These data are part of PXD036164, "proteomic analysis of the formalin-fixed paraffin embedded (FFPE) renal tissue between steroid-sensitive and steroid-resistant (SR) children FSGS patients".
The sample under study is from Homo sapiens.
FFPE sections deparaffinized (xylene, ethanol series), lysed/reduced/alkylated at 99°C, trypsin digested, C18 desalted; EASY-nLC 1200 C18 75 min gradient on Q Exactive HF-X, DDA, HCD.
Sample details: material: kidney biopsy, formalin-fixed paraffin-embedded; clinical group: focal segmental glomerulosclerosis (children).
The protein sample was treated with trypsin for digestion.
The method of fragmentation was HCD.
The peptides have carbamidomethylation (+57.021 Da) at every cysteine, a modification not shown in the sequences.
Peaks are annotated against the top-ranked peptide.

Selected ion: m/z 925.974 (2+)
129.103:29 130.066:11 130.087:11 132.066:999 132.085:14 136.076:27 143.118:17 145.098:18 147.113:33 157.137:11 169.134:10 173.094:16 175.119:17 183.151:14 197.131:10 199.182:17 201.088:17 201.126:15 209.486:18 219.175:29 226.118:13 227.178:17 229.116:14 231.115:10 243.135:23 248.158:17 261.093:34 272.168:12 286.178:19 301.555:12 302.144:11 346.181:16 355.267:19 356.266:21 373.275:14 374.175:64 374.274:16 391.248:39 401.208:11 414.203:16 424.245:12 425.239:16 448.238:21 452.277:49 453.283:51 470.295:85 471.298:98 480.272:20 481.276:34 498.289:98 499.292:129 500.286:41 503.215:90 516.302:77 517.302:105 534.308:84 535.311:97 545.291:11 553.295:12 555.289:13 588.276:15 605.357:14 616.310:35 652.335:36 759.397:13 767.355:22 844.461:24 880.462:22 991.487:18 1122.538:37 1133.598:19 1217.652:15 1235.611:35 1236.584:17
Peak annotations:
* 147.113 = y1 +K
* 248.158 = y2 +T
* 448.238 = y4 +EA
* 652.335 = y6 +GF
* 767.355 = y7 +D
* 1122.538 = y10 +NQL
* 1235.611 = y11 +L
* 261.093 = b2 +(+27.99)-TM
* 374.175 = b3 +L
* 503.215 = b4 +E
* 616.310 = b5 +L
* 129.103 = y1-H2O
* 130.087 = y1-NH3
* 991.487 = y9-NH3
* 346.181 = a3
Call: (+27.99)-TMLELLNQLDGFEATK - toss-up
Neutral mass: 1849.933 Da